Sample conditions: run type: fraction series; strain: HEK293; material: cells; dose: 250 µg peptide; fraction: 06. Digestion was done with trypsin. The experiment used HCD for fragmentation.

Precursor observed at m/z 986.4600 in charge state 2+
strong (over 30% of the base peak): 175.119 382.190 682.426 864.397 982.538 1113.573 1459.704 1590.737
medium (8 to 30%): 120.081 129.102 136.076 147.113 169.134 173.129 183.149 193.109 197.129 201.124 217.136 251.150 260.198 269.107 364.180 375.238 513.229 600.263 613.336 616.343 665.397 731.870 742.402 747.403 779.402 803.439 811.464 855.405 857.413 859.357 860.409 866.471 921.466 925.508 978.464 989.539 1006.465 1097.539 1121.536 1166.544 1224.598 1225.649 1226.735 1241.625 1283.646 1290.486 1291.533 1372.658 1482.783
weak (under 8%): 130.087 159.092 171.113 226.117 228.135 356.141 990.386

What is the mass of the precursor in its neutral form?
With 1.00728 as the proton mass, (m/z − 1.00728) × 2 = 1970.905 Da.

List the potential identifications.
MIHMSMQMGNEPPISLR (90%)

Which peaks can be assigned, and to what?
175.12 -> y_1, 375.24 -> y_3, 682.43 -> y_6, 811.46 -> y_7, 925.51 -> y_8, 982.54 -> y_9, 1113.57 -> y_10, 1241.63 -> y_11, 1372.66 -> y_12, 1459.70 -> y_13, 1590.74 -> y_14, 864.40 -> y_15(2+), 382.19 -> b_3, 513.23 -> b_4, 600.26 -> b_5, 859.36 -> b_7, 990.39 -> b_8, 1290.49 -> b_11, 665.40 -> y_6-NH3, 1224.60 -> y_11-NH3, 855.41 -> y_15-H2O(2+), 364.18 -> b_3-H2O, 217.14 -> a_2, 173.13 -> internal-IS-CO, 201.12 -> internal-IS, 251.15 -> internal-IH, 269.11 -> internal-HM

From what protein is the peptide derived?
Nuclear pore complex protein Nup205 (NUP205, Q92621), residues 420 to 436.